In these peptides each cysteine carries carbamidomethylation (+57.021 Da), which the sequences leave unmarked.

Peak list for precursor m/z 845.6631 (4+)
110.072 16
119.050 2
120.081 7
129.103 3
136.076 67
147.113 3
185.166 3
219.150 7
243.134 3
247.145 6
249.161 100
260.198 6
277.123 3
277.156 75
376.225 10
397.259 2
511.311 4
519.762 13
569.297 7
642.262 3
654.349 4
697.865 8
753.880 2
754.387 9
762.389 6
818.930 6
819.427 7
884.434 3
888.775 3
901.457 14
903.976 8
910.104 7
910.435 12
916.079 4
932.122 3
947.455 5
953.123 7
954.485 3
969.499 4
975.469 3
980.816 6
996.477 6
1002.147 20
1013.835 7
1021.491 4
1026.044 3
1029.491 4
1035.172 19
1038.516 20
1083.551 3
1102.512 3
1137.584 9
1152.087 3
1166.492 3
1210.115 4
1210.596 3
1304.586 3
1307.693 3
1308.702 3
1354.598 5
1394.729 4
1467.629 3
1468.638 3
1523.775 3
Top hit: YLVFEYM[Oxidation]DHDLMGLLESGLVHFNENHIK
Reliability: 99%
Precursor mass error: +5.3 ppm; Share of listed intensity explained: 86%; Backbone bonds with an ion: 20 of 27; Protein match: Cyclin-dependent kinase 13 (CDK13, Q14004); Precursor neutral mass: 3378.623 Da; Order not fixed by the main ion series: Y1-L2, Y6-D8, G13-L14, G18-L19, N23-N25
Fragment matches:
mz,ion
147.113,y1+
260.198,y2+
397.259,y3+
754.387,y6+
901.457,y7+
1038.516,y8+
519.762,y8++
1137.584,y9+
569.297,y9++
1307.693,y11+
654.349,y11++
1394.729,y12+
697.865,y12++
1523.775,y13+
762.389,y13++
818.930,y14++
903.976,y16++
969.499,y17++
1026.044,y18++
1083.551,y19++
1152.087,y20++
910.104,y23+++
953.123,y24+++
1002.147,y25+++
1035.172,y26+++
277.156,b2+
376.225,b3+
129.103,y1-H2O+
884.434,y7-NH3+
1021.491,y8-NH3+
753.880,y13-NH3++
249.161,a2+
219.150,internal-VF-CO
243.134,internal-LE
247.145,internal-VF
110.072,imm. H
120.081,imm. F
136.076,imm. Y
819.427,y14++ isotope
910.435,y23+++ isotope
1308.702,y11+ isotope

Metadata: Origin (species): Homo sapiens. Fragmentation: HCD.